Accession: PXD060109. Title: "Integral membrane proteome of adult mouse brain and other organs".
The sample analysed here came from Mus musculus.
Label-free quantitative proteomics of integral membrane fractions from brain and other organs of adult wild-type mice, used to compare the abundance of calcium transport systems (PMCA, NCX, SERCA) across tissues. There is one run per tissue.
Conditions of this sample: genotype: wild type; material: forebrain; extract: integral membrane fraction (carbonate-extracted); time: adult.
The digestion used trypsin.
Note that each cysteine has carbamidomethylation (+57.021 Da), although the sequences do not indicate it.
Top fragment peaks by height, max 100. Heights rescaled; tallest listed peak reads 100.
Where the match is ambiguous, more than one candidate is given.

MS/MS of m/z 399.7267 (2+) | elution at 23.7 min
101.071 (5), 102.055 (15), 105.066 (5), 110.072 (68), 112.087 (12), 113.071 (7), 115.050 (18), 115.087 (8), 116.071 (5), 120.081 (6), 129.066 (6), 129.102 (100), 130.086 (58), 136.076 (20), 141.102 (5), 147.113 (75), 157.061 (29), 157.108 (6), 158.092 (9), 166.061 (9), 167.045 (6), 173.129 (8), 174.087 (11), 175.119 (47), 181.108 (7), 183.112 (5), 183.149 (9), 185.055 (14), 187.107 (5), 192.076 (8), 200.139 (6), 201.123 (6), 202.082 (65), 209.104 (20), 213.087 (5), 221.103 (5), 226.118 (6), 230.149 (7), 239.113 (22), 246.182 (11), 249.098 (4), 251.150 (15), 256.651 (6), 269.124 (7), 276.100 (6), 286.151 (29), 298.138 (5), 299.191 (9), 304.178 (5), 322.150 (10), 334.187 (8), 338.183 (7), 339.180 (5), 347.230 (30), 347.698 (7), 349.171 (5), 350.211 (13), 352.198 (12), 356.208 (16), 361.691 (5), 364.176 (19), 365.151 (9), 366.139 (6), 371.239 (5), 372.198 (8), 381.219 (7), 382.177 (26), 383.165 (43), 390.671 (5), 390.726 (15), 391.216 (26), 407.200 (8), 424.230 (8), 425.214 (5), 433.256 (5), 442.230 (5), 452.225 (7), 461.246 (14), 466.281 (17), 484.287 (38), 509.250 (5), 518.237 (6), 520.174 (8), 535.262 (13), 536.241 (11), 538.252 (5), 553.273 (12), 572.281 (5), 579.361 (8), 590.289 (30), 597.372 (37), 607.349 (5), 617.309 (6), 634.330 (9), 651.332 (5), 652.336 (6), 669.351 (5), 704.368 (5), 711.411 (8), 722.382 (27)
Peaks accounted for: y1 = 147.113 | y2 = 246.182 | y3 = 347.230 | y4 = 484.287 | y5 = 597.372 | y5++ = 299.191 | y6 = 711.411 | y6++ = 356.208 | b2 = 202.082 | b4 = 452.225 | b5 = 553.273 | b6 = 652.336 | y1-H2O = 129.102 | y1-NH3 = 130.086 | y4-H2O = 466.281 | y5-H2O = 579.361 | y6-NH3++ = 347.698 | b2-NH3 = 185.055 | b3-NH3 = 298.138 | b5-H2O = 535.262 | b5-NH3 = 536.241 | b6-H2O = 634.330 | a2 = 174.087 | a4 = 424.230 | parent-H2O++ = 390.726 | parent-NH3++ = 391.216 | internal-TV-CO = 173.129 | internal-TV-H2O = 183.112 | internal-TV = 201.123 | internal-HT-H2O = 221.103 | internal-HT = 239.113 | internal-LH = 251.150 | internal-LHT-H2O = 334.187 | internal-HTV = 338.183 | internal-LHT = 352.198 | immonium H = 110.072
Best candidate: SNLHTVK, probability 99%
Modifications: none
Molecular formula: C34H59N11O11
Share of listed intensity explained: 54%
Cleavages seen: 6 of 6
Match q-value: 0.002
Organism: Mus musculus
Precursor neutral mass: 797.439 Da
Order not shown by the fragments: none